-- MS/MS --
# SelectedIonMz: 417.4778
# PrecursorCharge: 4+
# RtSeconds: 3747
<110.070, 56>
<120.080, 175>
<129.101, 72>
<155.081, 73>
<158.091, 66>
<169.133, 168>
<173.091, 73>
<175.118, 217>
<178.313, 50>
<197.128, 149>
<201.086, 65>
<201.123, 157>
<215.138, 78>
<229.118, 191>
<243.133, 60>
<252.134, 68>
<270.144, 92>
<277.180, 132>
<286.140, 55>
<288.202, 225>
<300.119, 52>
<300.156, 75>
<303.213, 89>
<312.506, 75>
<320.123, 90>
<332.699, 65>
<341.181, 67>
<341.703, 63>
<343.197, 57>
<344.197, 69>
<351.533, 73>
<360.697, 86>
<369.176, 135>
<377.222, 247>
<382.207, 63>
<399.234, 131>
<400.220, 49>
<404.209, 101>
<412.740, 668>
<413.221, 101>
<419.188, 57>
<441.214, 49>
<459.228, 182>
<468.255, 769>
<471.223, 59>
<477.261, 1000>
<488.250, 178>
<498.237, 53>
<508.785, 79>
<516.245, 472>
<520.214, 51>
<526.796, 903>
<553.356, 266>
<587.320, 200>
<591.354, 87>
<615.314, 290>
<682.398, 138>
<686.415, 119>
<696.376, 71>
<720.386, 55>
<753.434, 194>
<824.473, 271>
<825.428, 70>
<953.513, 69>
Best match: PVFDGVVEAAEHIRK
Conf.: almost certain, 99%
Alternative assignments: none
Calculated mass: 1665.8839 Da
Error: -1.1 ppm
Matched intensity: 77%
Bonds covered: 11 of 14
Precursor neutral mass: 1665.882 Da
Order not shown by the fragments: P1-V2, H12-I13, R14-K15
Fragment annotation: 110.070 is imm. H, 120.080 is imm. F, 129.101 is y1-H2O, 169.133 is a2, 173.091 is internal-EA-CO, 197.128 is b2, 201.086 is internal-EA, 201.123 is internal-VE-CO, 229.118 is internal-VE, 277.180 is y4++, 300.156 is internal-VEA, 303.213 is y2, 320.123 is internal-FDG, 332.699 is y5-H2O++, 341.703 is y5++, 344.197 is b3, 351.533 is y9+++, 377.222 is y6++, 412.740 is y7++, 413.221 is precursor-NH3++++, 441.214 is b4-H2O, 459.228 is b4, 468.255 is y8-H2O++, 477.261 is y8++, 488.250 is a5, 498.237 is b5-H2O, 516.245 is b5, 526.796 is y9++, 553.356 is y4, 587.320 is a6, 615.314 is b6, 682.398 is y5, 696.376 is b7-H2O, 753.434 is y6, 824.473 is y7, 953.513 is y8

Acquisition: Species in the dataset: Yarrowia lipolytica and Rhodotorula toruloides. For digestion, trypsin was used. Fragment ions were generated by HCD.